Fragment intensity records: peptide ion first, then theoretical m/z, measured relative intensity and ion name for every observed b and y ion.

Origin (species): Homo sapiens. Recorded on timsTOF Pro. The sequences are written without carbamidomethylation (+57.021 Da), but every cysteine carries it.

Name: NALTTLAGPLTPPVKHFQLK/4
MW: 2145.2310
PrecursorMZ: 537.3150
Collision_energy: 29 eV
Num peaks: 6
547.329 100 y9²⁺
597.853 51 y10²⁺
672.383 47 y5
731.432 55 y13²⁺
996.599 47 y8
1093.652 70 y9

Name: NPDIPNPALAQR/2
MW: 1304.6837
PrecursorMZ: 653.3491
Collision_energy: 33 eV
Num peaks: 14
303.178 13 y2
327.130 31 b3
374.215 25 y3
440.214 47 b4
487.299 20 y4
537.267 29 b5
558.336 13 y5
655.389 24 y6
769.432 13 y7
819.400 18 b8
866.484 100 y8
932.484 7 b9
979.568 2 y9
1094.595 15 y10

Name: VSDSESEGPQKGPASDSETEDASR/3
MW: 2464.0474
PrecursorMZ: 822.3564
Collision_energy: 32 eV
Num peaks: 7
389.167 63 b4
448.215 46 y4
577.258 98 y5
661.279 100 y13²⁺
685.315 69 b14²⁺
791.305 30 b8
807.348 97 y7

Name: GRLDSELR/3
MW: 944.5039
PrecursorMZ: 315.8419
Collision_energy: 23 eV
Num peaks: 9
214.130 68 b2
288.203 38 y2
327.214 80 b3
417.246 52 y3
442.241 100 b4
444.749 86 y7²⁺
504.278 69 y4
529.273 52 b5
619.305 60 y5

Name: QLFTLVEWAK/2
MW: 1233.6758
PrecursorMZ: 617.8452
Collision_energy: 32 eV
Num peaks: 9
389.218 80 b3
404.229 95 y3
533.272 100 y4
603.350 65 b5
632.340 89 y5
745.424 79 y6
846.472 98 y7
993.540 71 y8
1106.625 85 y9

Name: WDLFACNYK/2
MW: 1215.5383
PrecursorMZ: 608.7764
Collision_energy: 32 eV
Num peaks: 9
302.114 86 b2
310.176 93 y2
415.198 60 b3
424.219 85 y3
584.250 46 y4
655.287 100 y5
802.355 90 y6
915.439 62 y7
1030.466 50 y8

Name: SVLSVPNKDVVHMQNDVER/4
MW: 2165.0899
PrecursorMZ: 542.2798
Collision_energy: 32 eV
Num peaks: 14
304.162 63 y2
403.230 64 y3
514.733 81 y8²⁺
518.257 76 y4
613.801 53 y10²⁺
632.300 50 y5
735.362 65 y12²⁺
760.358 100 y6
792.383 65 y13²⁺
840.910 64 y14²⁺
891.399 27 y7
933.960 71 y16²⁺
1028.458 44 y8
1127.526 14 y9

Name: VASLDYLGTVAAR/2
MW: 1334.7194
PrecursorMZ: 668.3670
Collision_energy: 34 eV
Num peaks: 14
317.193 16 y3
416.262 12 y4
486.256 42 b5
517.309 92 y5
574.331 100 y6
649.319 44 b6
687.415 91 y7
819.425 29 b8
850.478 59 y8
920.472 24 b9
965.505 40 y9
1078.589 45 y10
1165.621 28 y11
1236.658 7 y12